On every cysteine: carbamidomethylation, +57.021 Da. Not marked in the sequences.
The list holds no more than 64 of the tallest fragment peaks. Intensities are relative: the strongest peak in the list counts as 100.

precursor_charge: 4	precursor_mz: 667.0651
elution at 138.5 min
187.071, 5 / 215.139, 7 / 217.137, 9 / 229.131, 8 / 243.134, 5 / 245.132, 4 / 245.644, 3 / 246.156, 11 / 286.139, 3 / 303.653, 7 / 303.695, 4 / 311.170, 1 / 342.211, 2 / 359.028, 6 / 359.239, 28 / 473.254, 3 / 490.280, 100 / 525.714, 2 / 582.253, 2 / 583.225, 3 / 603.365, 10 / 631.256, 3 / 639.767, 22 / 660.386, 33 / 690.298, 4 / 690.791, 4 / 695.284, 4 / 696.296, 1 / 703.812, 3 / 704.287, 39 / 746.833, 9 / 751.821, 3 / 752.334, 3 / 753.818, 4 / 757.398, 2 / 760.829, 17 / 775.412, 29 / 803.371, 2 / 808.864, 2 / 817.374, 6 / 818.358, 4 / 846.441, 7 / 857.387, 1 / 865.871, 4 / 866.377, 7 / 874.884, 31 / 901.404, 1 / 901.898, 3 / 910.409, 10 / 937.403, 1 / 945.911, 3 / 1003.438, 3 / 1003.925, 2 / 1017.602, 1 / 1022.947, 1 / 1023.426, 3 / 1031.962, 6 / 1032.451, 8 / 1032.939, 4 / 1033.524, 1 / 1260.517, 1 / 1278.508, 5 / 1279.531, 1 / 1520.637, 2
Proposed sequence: IENQQGIDNIDEIIDAADGIMIAR with a calcium ion in place of two protons (+37.947 Da); the site is not settled
ID confidence: 40%
Fragment matches:
mz,ion
187.07,int. DA
215.14,a2
217.14,int. IM-CO
229.13,y2-NH3
243.13,b2
245.13,int. IM
245.64,y4 2+
246.16,y2
286.14,int. DGI
342.21,y3-NH3
359.24,y3
473.25,y4-NH3
490.28,y4
603.37,y5
660.39,y6
757.40,y7-H2O
775.41,y7
1260.52,b11-H2O

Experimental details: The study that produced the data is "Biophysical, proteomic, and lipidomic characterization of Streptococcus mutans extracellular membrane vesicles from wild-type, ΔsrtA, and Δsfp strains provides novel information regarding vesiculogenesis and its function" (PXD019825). Sample: Streptococcus mutans serotype C. The protein sample was treated with trypsin for digestion. Acquisition instrument: Q Exactive HF.